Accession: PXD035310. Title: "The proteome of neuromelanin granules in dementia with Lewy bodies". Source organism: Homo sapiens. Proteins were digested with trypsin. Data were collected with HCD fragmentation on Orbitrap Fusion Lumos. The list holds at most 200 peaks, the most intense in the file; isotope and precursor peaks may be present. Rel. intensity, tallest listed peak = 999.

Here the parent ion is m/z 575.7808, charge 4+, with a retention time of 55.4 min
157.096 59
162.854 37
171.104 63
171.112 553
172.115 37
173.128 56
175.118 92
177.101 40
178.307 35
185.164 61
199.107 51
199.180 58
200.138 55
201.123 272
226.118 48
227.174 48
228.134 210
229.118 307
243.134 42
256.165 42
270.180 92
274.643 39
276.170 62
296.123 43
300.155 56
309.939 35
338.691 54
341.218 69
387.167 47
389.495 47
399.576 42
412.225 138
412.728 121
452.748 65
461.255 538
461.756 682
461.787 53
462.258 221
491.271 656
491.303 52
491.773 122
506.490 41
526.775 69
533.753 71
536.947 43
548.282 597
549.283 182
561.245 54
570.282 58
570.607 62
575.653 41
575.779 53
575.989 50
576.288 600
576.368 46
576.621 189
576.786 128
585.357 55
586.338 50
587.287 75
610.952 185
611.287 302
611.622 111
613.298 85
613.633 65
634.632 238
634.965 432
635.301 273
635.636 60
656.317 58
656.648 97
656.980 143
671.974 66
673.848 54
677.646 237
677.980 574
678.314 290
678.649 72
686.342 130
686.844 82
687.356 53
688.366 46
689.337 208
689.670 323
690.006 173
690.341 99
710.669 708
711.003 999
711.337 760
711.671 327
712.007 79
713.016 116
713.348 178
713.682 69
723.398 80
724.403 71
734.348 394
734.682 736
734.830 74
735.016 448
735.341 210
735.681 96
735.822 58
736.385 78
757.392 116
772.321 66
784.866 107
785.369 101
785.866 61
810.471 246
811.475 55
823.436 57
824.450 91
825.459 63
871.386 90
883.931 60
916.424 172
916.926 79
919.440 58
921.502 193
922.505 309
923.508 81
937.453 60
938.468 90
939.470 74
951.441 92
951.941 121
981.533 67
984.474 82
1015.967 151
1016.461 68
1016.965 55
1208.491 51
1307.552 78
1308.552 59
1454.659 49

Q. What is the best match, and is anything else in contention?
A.
* VAVEAPM[Oxidation]REEYADFKPFER, near certain, 99%

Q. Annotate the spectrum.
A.
| m/z | ion |
|---|---|
| 171.11 | b2 |
| 172.12 | b2 isotope |
| 175.12 | y1 |
| 226.12 | y3++ |
| 270.18 | b3 |
| 274.64 | y4++ |
| 300.16 | internal AVE |
| 338.69 | y5++ |
| 412.23 | y6++ |
| 412.73 | y6++ isotope |
| 548.28 | y4 |
| 549.28 | y4 isotope |
| 575.78 | precursor++++ |
| 610.95 | y14+++ |
| 611.29 | y14+++ isotope |
| 611.62 | y14+++ 2nd isotope |
| 634.63 | y15+++ |
| 634.97 | y15+++ isotope |
| 635.30 | y15+++ 2nd isotope |
| 635.64 | y15+++ 3rd isotope |
| 677.65 | y16+++ |
| 710.67 | y17+++ |
| 711.00 | y17+++ isotope |
| 711.34 | y17+++ 2nd isotope |
| 711.67 | y17+++ 3rd isotope |
| 734.35 | y18+++ |
| 734.68 | y18+++ isotope |
| 735.02 | y18+++ 2nd isotope |
| 823.44 | y6 |
| 919.44 | y15-CH4SO++ |
| 938.47 | y7 |
| 939.47 | y7 isotope |
| 951.44 | y15++ |
| 951.94 | y15++ isotope |
| 1015.97 | y16++ |
| 1016.46 | y16++ isotope |
| 1016.97 | y16++ 2nd isotope |

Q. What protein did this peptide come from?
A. Reticulon-4 (RTN4, Q9NQC3), residues 374 to 392.

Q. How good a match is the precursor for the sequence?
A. Calculated m/z: 575.7809; error: -0.1 ppm.

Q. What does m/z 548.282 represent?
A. m/z 548.282 is assigned as y4, that is, the last 4 residues (PFER), charge 1+.